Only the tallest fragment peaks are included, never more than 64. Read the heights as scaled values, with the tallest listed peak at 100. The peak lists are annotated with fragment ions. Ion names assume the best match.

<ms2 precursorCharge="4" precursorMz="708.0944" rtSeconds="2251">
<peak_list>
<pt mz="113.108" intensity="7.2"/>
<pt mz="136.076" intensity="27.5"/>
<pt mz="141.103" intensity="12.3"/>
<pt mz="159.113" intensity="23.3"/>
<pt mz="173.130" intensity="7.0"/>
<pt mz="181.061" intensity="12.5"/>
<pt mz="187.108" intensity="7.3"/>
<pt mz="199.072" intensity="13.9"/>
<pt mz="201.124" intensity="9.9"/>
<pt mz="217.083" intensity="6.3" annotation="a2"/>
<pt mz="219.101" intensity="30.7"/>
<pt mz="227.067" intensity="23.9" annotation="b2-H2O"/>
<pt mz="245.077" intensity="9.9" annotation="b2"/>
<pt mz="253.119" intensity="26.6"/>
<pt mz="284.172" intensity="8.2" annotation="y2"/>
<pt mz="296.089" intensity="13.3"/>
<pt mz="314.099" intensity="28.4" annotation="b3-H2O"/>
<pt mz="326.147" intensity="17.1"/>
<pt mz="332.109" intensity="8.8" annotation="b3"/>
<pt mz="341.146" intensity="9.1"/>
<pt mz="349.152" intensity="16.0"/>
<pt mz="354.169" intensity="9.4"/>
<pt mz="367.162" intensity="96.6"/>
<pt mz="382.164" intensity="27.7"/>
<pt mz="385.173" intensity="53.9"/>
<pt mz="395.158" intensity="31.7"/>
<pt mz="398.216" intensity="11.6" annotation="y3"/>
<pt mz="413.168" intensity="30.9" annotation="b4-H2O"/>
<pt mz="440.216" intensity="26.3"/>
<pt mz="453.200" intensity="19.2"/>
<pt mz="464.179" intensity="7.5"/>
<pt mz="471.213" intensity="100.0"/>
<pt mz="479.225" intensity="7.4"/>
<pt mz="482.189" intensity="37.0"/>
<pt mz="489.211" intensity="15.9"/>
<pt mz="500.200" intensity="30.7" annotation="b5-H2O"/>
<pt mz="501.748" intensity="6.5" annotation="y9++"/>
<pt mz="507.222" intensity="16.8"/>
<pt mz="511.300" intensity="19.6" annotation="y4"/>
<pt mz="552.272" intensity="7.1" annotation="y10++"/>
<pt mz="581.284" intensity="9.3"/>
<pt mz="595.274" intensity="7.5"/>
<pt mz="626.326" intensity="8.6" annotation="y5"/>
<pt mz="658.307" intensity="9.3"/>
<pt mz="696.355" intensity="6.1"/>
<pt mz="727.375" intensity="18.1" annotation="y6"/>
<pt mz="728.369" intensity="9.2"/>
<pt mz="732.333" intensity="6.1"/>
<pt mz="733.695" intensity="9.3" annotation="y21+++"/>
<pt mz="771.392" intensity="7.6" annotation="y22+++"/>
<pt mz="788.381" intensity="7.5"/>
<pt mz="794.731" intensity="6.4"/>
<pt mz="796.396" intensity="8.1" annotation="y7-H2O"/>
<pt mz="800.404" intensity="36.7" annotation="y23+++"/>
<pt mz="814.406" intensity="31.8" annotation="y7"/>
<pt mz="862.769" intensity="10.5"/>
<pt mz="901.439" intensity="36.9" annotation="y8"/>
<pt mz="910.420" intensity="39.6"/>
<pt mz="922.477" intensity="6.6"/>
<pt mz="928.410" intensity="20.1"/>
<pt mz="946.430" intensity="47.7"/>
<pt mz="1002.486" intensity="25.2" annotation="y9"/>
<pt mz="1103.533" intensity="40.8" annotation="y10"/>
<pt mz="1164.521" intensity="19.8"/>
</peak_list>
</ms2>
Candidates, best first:
  EDSVSLNGNHSVLSSTVTTSSTDLNHK (99%)
PTMs: none
Theoretical neutral mass: 2828.3424 Da
Matched intensity: 32%
Source protein: Transcription factor 12 (TCF12, Q99081)
Residues: 471-497
Protein's organism: Homo sapiens

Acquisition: The analysed material came from Homo sapiens. The protease used was trypsin. Fragmented by HCD.